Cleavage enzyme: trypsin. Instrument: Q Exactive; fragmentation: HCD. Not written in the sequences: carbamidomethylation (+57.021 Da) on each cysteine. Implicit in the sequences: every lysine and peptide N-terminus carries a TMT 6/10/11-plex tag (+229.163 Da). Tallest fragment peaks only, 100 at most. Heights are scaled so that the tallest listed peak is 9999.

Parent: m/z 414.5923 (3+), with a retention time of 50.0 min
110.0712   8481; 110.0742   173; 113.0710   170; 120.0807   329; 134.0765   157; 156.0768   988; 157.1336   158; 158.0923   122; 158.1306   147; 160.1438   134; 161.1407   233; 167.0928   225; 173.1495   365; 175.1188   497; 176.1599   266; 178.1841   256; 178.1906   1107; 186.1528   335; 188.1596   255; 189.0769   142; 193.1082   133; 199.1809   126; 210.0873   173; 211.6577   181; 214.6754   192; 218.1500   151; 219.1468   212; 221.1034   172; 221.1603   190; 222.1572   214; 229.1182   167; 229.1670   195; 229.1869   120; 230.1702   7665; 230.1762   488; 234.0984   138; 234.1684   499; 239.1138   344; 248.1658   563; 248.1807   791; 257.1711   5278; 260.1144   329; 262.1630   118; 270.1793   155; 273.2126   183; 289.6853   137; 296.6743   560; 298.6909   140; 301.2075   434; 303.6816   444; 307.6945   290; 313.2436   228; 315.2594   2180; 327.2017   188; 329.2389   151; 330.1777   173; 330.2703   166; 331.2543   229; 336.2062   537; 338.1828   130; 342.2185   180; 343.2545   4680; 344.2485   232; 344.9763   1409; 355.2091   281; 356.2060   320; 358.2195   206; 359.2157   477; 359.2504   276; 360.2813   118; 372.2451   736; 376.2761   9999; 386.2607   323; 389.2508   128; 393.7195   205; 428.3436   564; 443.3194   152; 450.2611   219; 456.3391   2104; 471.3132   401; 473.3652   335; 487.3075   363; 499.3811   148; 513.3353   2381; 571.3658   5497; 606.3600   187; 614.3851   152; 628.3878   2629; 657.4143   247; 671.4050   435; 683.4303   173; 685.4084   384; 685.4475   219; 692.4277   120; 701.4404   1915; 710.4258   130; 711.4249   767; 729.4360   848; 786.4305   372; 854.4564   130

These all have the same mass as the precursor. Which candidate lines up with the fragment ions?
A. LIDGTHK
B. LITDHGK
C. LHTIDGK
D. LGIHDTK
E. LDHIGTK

The answer is A.

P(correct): 0.99
Fragment annotation:
m/z 376.2761: y1
m/z 110.0712: imm H
m/z 230.1702: intact tag
m/z 571.3658: b3
m/z 257.1711: y2 2+
m/z 343.2545: b1
m/z 628.3878: b4
m/z 513.3353: y2
m/z 315.2594: a1
m/z 456.3391: b2
m/z 701.4404: a5
m/z 729.4360: b5
m/z 711.4249: b5-H2O
m/z 428.3436: a2
m/z 336.2062: y4 2+
m/z 671.4050: y4
m/z 786.4305: y5
m/z 239.1138: int(TH)
m/z 307.6945: y3 2+
m/z 359.2504: y1-NH3
m/z 450.2611: y6 2+
m/z 393.7195: y5 2+
m/z 327.2017: y4-H2O 2+
m/z 221.1034: int(TH-H2O)
m/z 229.1182: int(ID)
m/z 614.3851: y3
m/z 298.6909: y3-H2O 2+